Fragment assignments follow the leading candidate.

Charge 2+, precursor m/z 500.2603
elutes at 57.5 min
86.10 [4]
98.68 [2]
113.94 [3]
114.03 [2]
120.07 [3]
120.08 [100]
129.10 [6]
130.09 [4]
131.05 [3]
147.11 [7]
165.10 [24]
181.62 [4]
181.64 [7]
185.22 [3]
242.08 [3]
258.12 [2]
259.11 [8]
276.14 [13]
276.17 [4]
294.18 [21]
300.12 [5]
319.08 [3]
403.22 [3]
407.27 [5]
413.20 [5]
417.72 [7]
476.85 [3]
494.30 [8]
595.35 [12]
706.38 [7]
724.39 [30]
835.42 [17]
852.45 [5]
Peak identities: 147.11 y1 +K, 294.18 y2 +F, 407.27 y3 +I, 494.30 y4 +S, 595.35 y5 +T, 724.39 y6 +E, 852.45 y7 +Q, 276.14 b2 +FQ, 129.10 y1-H2O, 130.09 y1-NH3, 706.38 y6-H2O, 835.42 y7-NH3, 417.72 y7-H2O 2+, 259.11 b2-NH3, 86.10 imm(L/I), 120.08 imm(F)
Peptide: FQETSIFK
Reliability: 0.99
Lower-ranked matches: -
Modifications: none
Elemental formula: C47H70N10O14
Mass error: -1.2 ppm
Explained intensity: 77%
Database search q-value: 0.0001

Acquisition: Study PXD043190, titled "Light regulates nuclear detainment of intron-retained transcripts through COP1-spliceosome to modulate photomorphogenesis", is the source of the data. The sample was taken from Arabidopsis thaliana. Recorded for this sample: genotype: DCS1 overexpression (YFP tag); treatment: immunoprecipitation bait DCS1 (YFP tag). Digest: trypsin. Precursors were fragmented using HCD; instrument: Orbitrap Fusion.